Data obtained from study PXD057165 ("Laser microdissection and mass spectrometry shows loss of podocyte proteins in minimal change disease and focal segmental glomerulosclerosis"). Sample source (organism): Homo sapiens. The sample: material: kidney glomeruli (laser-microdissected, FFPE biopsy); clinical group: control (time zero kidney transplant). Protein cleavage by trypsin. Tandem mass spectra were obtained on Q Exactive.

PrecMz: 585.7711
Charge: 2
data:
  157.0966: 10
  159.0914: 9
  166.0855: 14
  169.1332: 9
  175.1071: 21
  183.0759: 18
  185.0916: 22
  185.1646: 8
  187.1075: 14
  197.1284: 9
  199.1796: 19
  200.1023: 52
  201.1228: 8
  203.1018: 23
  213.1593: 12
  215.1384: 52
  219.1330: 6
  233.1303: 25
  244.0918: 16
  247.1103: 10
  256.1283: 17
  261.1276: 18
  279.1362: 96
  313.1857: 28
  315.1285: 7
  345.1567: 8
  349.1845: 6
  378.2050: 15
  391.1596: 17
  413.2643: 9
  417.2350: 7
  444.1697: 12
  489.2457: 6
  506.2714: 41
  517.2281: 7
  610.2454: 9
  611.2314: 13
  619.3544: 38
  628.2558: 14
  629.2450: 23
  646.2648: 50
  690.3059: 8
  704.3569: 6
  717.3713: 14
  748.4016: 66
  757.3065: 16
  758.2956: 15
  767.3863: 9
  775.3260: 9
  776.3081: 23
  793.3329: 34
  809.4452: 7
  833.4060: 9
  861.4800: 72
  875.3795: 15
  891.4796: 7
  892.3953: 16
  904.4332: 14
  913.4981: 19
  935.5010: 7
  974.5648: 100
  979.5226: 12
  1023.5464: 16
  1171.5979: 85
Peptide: TTAENEFVM[Oxidation]L (confident, 99%)
Chemical formula: C50H79N11O19S; Share of listed intensity explained: 38%; Bonds covered: 5 of 9; Taxon: Homo sapiens; Peptide ends: one end was not made by the enzyme; Order taken from the database: A3-N5, M9-L10
Peak assignments: 175.1071 a2, 185.0916 b2-H2O, 203.1018 b2, 215.1384 y2-CH4SO, 256.1283 b3-H2O, 261.1276 y2-H2O, 279.1362 y2, 315.1285 AEN internal, 378.2050 y3, 391.1596 NEF internal, 444.1697 AENE internal, 517.2281 b5, 628.2558 b6-H2O, 629.2450 b6-NH3, 646.2648 b6, 704.3569 y6-CH4SO, 775.3260 b7-H2O, 776.3081 b7-NH3, 793.3329 b7, 833.4060 y7-CH4SO, 875.3795 b8-NH3, 892.3953 b8, 904.4332 y8-CH4SO